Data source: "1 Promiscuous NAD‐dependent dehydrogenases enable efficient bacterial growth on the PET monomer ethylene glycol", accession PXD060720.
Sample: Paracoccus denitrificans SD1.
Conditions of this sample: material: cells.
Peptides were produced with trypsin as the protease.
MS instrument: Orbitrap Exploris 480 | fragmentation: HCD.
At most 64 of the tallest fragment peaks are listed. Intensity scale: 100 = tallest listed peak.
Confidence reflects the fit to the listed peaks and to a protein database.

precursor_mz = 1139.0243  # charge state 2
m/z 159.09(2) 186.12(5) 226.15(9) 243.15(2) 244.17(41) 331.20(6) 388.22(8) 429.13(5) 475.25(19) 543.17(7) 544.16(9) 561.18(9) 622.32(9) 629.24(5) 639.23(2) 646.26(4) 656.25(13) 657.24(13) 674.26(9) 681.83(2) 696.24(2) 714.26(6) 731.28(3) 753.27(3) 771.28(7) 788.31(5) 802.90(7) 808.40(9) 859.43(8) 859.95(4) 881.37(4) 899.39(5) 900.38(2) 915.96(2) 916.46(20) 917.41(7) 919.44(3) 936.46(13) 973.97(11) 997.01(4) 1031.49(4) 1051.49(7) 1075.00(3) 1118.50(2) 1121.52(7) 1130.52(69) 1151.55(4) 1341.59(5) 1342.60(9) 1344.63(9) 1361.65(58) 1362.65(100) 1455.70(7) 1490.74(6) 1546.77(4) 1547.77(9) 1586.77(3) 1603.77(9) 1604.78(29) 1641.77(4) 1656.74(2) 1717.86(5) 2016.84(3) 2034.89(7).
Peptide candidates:
- ESDDNLGGKPNVDQWFSGSPK	almost certain, 99%
PTMs: none | Formula: C98H145N27O36 | Precursor mass error: -0.2 ppm | Matched intensity: 57% | From protein: YjbH domain-containing protein (Pden_4134, A1B9K4) | Position in protein: 173-193 | Order taken from the database: E1-D4, P10-V12, P20-K21
What each peak is: 159.09 -> Imm-W | 186.12 -> internal-GK | 226.15 -> y2-H2O | 243.15 -> internal-GGK | 244.17 -> y2 | 331.20 -> y3 | 388.22 -> y4 | 429.13 -> b4-H2O | 475.25 -> y5 | 543.17 -> b5-H2O | 544.16 -> b5-NH3 | 561.18 -> b5 | 622.32 -> y6 | 646.26 -> a6 | 656.25 -> b6-H2O | 657.24 -> b6-NH3 | 674.26 -> b6 | 714.26 -> b7-NH3 | 731.28 -> b7 | 771.28 -> b8-NH3 | 788.31 -> b8 | 808.40 -> y7 | 915.96 -> y17^2 | 919.44 -> y8-NH3 | 936.46 -> y8 | 1051.49 -> y9 | 1130.52 -> prec-NH3^2 | 1341.59 -> b13 | 1344.63 -> y12-NH3 | 1361.65 -> y12 | 1546.77 -> y14 | 1586.77 -> y15-NH3 | 1603.77 -> y15 | 2016.84 -> b19-NH3